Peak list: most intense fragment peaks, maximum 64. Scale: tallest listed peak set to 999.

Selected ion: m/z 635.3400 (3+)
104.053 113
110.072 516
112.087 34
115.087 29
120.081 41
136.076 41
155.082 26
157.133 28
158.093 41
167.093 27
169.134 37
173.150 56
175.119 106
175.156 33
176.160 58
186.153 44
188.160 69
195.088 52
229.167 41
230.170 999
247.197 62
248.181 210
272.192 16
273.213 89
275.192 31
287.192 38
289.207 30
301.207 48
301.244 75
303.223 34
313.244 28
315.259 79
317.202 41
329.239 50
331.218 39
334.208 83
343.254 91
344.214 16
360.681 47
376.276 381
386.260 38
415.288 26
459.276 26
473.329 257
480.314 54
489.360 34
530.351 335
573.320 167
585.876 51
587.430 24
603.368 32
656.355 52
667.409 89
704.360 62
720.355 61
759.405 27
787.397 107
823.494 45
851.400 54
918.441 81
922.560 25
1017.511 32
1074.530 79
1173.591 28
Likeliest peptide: [TMT6plex]-AGTNM[Oxidation]MMVGVHGPK[TMT6plex]
Est. probability: 80%
Runners-up: [TMT6plex]-AGTNMM[Oxidation]MVGVHGPK[TMT6plex], probability 15%
The fragments leave the site open.
From protein: Filamin-C (Flnc, Q8VHX6)
Protein's organism: Mus musculus
Peak assignments, assuming the first: 104.053 [imm M] | 110.072 [imm H] | 155.082 [int. GP] | 167.093 [int. HG-CO] | 195.088 [int. HG] | 230.170 [intact tag] | 273.213 [a1] | 301.207 [b1] | 334.208 [y4 2+] | 376.276 [y1] | 459.276 [b3] | 473.329 [y2] | 530.351 [y3] | 573.320 [b4] | 656.355 [b5-CH4SO] | 667.409 [y4] | 720.355 [b5] | 787.397 [b6-CH4SO] | 823.494 [y6] | 851.400 [b6] | 918.441 [b7-CH4SO] | 922.560 [y7] | 1017.511 [b8-CH4SO] | 1074.530 [b9-CH4SO] | 1173.591 [b10-CH4SO]

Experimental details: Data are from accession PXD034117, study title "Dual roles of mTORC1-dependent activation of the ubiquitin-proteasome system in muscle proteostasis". The origin of the sample is Mus musculus. Recorded for this sample: material: skeletal muscle. Digestion: trypsin. The peptides were measured on Q Exactive HF.